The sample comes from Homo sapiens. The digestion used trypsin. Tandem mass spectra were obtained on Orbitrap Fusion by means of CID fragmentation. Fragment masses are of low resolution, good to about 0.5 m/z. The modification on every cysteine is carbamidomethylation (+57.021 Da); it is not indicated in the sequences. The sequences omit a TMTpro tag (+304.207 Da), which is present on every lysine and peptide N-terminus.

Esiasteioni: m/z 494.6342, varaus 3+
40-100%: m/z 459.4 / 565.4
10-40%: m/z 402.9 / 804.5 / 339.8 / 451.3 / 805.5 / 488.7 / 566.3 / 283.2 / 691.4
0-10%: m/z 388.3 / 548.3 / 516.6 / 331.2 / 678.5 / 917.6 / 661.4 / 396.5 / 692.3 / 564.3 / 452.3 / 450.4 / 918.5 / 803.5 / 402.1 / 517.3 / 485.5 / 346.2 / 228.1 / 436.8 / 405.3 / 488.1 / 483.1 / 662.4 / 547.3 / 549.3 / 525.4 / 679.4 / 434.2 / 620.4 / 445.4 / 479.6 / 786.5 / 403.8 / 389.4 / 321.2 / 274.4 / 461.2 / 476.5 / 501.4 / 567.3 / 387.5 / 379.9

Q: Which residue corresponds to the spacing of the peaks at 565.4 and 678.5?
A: Gap of 113.1 observed, consistent with residue mass 113.1 for leucine or isoleucine (L/I).

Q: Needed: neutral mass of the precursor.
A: The calculation (m/z − 1.00728) × 3 returns 1480.881 Da.

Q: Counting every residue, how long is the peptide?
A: 7 amino acid residues.

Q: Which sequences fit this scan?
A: WEALLNK (98%)

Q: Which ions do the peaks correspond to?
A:
283.2,y2++
339.8,y3++
396.5,y4++
402.9,b4++
450.4,b5-H2O++
451.3,y1+
452.3,y1+ iso1
459.4,b5++
488.7,parent-H2O+++
516.6,b6++
548.3,y2-NH3+
549.3,y2-NH3+ iso1
565.4,y2+
566.3,y2+ iso1
661.4,y3-NH3+
662.4,y3-NH3+ iso1
678.5,y3+
679.4,y3+ iso1
691.4,b3+
692.3,b3+ iso1
804.5,b4+
805.5,b4+ iso1
917.6,b5+
918.5,b5+ iso1

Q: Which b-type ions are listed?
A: b3, b4, b5 and b6.

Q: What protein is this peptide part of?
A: Dystonin (DST, Q03001), residues 5482 to 5488.